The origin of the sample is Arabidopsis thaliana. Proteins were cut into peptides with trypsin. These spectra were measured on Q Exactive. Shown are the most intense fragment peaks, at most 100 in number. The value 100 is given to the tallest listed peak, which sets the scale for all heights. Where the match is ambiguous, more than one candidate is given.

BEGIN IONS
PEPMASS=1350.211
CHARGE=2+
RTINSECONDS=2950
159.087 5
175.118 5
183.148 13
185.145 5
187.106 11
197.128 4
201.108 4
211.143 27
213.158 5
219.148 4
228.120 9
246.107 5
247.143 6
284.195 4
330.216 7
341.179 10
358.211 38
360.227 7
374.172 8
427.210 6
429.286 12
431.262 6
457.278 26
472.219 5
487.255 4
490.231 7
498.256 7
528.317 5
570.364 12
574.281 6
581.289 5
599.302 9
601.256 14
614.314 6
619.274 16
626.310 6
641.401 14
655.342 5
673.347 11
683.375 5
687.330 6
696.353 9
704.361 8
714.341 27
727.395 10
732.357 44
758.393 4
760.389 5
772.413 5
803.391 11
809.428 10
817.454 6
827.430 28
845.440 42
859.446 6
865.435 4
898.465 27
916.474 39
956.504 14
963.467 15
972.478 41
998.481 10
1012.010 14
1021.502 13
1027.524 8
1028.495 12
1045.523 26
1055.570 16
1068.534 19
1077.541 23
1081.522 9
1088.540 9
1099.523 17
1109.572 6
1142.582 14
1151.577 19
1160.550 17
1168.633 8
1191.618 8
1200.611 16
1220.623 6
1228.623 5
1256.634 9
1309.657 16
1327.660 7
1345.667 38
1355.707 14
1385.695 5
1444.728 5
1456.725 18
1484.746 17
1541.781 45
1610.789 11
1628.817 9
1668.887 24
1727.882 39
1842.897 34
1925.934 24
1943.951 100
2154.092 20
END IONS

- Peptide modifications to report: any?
  Nope.

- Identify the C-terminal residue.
  Proline (P).

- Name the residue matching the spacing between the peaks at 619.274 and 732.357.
  The residue mass of leucine or isoleucine (L/I) is 113.084, which matches the gap of 113.083.

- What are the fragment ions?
  187.11: y2, 246.11: b3, 490.23: b5, 619.27: b6, 732.36: b7, 845.44: b8, 916.47: b9, 1045.52: b10, 1160.55: b11, 1345.67: b13, 1541.78: b15, 1628.82: b16, 1727.88: b17, 1842.90: b18, 1943.95: b19, 972.48: b19++, 2154.09: b21, 1077.54: b21++, 1200.61: b23++, 341.18: b4-H2O, 472.22: b5-H2O, 601.26: b6-H2O, 714.34: b7-H2O, 827.43: b8-H2O, 898.47: b9-H2O, 1027.52: b10-H2O, 1327.66: b13-H2O, 1610.79: b16-H2O, 1925.93: b19-H2O, 963.47: b19-H2O++, 1012.01: b20-H2O++, 1068.53: b21-H2O++, 1142.58: b22-NH3++, 1191.62: b23-H2O++, 704.36: a7, 183.15: int PL-CO, 197.13: int PV, 211.14: int PL, 213.16: int VI, 219.15: int FV-CO, 247.14: int FV, 284.20: int VIA, 358.21: int PLF, 360.23: int LFV, 374.17: int IME, 431.26: int FVIA, 457.28: int PLFV, 487.26: int IMEL, 498.26: int PVSVD, 570.36: int PLFVI, 599.30: int PVSVDT, 641.40: int PLFVIA

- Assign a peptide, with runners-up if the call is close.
  1) SGTIMELLAEDGKPVSVDTPLFVIAP (secure, 99%)

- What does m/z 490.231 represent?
  The peak at m/z 490.231 is b5: the first 5 residues (SGTIM), charge 1+.

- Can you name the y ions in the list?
  y2.

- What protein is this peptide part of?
  Biotin carboxyl carrier protein of acetyl-CoA carboxylase 2, chloroplastic (BCCP2, Q9LLC1), residues 230 to 255 (shared; other genes: 1).